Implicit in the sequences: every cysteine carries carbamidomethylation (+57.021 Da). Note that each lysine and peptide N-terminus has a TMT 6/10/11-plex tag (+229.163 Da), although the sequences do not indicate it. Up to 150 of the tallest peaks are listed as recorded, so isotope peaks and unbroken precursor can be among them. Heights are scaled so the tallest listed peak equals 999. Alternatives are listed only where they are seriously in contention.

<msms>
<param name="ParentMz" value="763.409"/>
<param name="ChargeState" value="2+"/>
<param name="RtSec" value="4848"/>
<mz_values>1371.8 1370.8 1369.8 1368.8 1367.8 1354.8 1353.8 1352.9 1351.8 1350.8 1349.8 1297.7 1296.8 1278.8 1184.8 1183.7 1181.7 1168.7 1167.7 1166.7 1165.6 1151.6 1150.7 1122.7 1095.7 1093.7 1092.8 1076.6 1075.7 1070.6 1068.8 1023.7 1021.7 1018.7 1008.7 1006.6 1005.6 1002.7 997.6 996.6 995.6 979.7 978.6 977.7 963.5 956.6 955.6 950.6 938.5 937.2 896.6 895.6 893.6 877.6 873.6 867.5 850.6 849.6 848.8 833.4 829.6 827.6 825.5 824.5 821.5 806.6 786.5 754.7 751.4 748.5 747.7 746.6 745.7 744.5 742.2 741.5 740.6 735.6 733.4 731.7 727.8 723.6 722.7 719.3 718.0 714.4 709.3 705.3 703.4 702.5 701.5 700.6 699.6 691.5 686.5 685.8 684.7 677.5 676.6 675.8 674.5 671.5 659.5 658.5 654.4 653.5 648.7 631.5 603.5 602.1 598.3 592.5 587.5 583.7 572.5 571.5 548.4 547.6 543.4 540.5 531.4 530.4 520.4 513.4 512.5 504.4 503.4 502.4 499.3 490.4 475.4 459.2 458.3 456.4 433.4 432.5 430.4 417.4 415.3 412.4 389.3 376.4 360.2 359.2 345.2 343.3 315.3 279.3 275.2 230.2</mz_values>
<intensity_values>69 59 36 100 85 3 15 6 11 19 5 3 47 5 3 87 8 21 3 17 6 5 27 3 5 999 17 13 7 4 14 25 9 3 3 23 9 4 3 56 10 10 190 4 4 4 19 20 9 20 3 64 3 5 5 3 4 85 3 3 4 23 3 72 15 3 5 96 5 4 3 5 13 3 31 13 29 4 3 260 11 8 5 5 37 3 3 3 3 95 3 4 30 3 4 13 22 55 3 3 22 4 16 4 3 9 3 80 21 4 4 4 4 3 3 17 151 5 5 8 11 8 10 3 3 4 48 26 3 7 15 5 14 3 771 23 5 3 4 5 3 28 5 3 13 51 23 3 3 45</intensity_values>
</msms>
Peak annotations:
1093.7: b7
433.4: y2
978.6: b6
548.4: y3
754.7: precursor-18^2+
702.5: b4
1183.7: y8
849.6: b5
631.5: b3
824.5: y5
895.6: y6
677.5: y4
343.3: b1
503.4: b2
376.4: y1
1150.7: b8
1023.7: y7
315.3: a1
1006.6: y7-17
674.5: a4
603.5: a3
950.6: a6
979.7: b6 isotope
1151.6: b8 isotope
850.6: b5 isotope
504.4: b2 isotope
1184.8: y8 isotope
703.4: b4 isotope
896.6: y6 isotope
825.5: y5 isotope
Best match: LCQAFEN[+0.9840]GK
Assignment confidence: very strong
Lower-ranked matches: none close
Theoretical neutral mass: 1524.8012 Da | Intensity explained: 65% | Cleavages seen: 8 of 8 | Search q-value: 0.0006 | Source protein: Rho GTPase-activating protein 45 (ARHGAP45, Q92619) | Protein positions: 808-816 | Precursor neutral mass: 1524.803 Da

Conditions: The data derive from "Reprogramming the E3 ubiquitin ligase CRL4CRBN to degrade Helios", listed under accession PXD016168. Biological source: Homo sapiens. The sample: run type: fraction series; strain: Jurkat; material: cells; health: T-cell acute lymphoblastic leukemia cell line; time: 4 hours; tmt channels: vehicle (DMSO) x3, ALV1 1 µM, ALV2 1 µM; fraction: 19. The proteins had been digested by trypsin. The mass spectrometer used was Orbitrap Fusion Lumos, with CID as the fragmentation method. Expect fragment mass errors of up to 0.5 m/z.